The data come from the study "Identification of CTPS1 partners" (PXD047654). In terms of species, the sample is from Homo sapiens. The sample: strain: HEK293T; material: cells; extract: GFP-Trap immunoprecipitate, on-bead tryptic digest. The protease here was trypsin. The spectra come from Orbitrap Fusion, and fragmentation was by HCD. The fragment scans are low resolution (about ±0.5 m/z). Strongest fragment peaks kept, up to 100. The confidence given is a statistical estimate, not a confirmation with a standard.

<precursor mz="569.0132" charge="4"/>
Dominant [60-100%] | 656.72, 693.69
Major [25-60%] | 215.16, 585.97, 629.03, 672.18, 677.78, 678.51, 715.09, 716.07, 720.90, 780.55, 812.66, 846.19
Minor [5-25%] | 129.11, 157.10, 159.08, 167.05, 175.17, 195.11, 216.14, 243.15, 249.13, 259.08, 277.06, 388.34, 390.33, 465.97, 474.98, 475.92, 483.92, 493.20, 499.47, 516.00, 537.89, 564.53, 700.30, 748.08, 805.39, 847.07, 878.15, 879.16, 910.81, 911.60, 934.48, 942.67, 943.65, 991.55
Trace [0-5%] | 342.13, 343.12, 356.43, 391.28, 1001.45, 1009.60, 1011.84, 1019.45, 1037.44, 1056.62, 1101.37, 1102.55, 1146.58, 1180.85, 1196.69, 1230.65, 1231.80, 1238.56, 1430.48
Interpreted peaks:
y1 175.17
y7++ 465.97
y12++ 748.08
y13++ 812.66
y14++ 878.15
y14+++ 585.97
y15++ 942.67
y15+++ 629.03
y16+++ 677.78
y17+++ 720.90
b2 243.15
b11++ 672.18
b16+++ 656.72
y1-H2O 157.10
a2 215.16
Possible identities:
  LEM[+15.9949]EMEAARHEHQVM[+15.9949]LMR (confidence 0.60)
  LEM[+15.9949]EMEAARHEHQVMLM[+15.9949]R (confidence 0.30)
The doubt is over which residue is modified.
From protein: Non-POU domain-containing octamer-binding protein (NONO, Q15233)
Protein positions: 296-313
Taxon: Homo sapiens